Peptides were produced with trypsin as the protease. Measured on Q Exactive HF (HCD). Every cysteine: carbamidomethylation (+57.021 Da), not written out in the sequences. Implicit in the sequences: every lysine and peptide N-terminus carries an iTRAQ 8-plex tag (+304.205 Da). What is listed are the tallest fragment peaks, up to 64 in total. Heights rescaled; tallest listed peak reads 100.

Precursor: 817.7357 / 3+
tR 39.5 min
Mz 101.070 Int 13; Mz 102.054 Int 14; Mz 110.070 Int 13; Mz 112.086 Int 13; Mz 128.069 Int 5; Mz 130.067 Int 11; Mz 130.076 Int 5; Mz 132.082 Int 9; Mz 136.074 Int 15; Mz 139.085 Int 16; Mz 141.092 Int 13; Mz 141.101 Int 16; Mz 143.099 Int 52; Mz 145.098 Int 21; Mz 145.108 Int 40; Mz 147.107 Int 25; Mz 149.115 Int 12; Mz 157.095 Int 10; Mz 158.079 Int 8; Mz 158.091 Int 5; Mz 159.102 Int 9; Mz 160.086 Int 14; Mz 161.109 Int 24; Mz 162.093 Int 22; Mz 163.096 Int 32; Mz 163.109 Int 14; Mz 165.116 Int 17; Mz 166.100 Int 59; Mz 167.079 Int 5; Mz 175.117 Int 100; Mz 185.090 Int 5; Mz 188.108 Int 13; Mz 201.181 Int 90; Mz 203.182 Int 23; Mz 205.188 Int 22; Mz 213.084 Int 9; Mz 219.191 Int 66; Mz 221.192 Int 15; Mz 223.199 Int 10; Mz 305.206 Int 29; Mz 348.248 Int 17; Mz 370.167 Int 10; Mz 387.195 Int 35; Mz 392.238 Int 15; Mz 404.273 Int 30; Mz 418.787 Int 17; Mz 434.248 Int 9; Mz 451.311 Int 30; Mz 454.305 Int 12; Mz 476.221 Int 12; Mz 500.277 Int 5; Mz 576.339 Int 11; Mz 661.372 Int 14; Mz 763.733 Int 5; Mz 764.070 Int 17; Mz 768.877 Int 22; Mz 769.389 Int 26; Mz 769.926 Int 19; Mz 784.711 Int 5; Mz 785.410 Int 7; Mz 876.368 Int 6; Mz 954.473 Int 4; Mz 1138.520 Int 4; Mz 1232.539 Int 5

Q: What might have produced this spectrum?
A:
1. VKAEDS(ph)DEEM(ox)IIPDR: 99%

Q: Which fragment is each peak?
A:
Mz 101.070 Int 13 ?; Mz 102.054 Int 14 immonium E; Mz 110.070 Int 13 ?; Mz 112.086 Int 13 immonium R-NH3; Mz 128.069 Int 5 ?; Mz 130.067 Int 11 ?; Mz 130.076 Int 5 ?; Mz 132.082 Int 9 ?; Mz 136.074 Int 15 ?; Mz 139.085 Int 16 ?; Mz 141.092 Int 13 ?; Mz 141.101 Int 16 ?; Mz 143.099 Int 52 ?; Mz 145.098 Int 21 ?; Mz 145.108 Int 40 ?; Mz 147.107 Int 25 ?; Mz 149.115 Int 12 ?; Mz 157.095 Int 10 ?; Mz 158.079 Int 8 ?; Mz 158.091 Int 5 y1-NH3+; Mz 159.102 Int 9 ?; Mz 160.086 Int 14 ?; Mz 161.109 Int 24 ?; Mz 162.093 Int 22 ?; Mz 163.096 Int 32 ?; Mz 163.109 Int 14 ?; Mz 165.116 Int 17 ?; Mz 166.100 Int 59 ?; Mz 167.079 Int 5 ?; Mz 175.117 Int 100 y1+; Mz 185.090 Int 5 ?; Mz 188.108 Int 13 ?; Mz 201.181 Int 90 ?; Mz 203.182 Int 23 ?; Mz 205.188 Int 22 ?; Mz 213.084 Int 9 ?; Mz 219.191 Int 66 ?; Mz 221.192 Int 15 ?; Mz 223.199 Int 10 ?; Mz 305.206 Int 29 cleaved tag; Mz 348.248 Int 17 ?; Mz 370.167 Int 10 y3-NH3+; Mz 387.195 Int 35 y3+; Mz 392.238 Int 15 ?; Mz 404.273 Int 30 b1+; Mz 418.787 Int 17 b2++; Mz 434.248 Int 9 ?; Mz 451.311 Int 30 ?; Mz 454.305 Int 12 b3++; Mz 476.221 Int 12 ?; Mz 500.277 Int 5 y4+; Mz 576.339 Int 11 b5++; Mz 661.372 Int 14 ?; Mz 763.733 Int 5 ?; Mz 764.070 Int 17 ?; Mz 768.877 Int 22 ?; Mz 769.389 Int 26 ?; Mz 769.926 Int 19 ?; Mz 784.711 Int 5 ?; Mz 785.410 Int 7 ?; Mz 876.368 Int 6 ?; Mz 954.473 Int 4 y8-CH4SO+; Mz 1138.520 Int 4 ?; Mz 1232.539 Int 5 ?

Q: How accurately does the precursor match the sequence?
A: By calculation the m/z is 817.7360, which means an error of -0.4 ppm.

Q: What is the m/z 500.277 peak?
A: The signal at m/z 500.277 corresponds to y4+, namely the last 4 residues (IPDR), charge 1+.

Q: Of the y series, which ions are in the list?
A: y1, y3 and y4.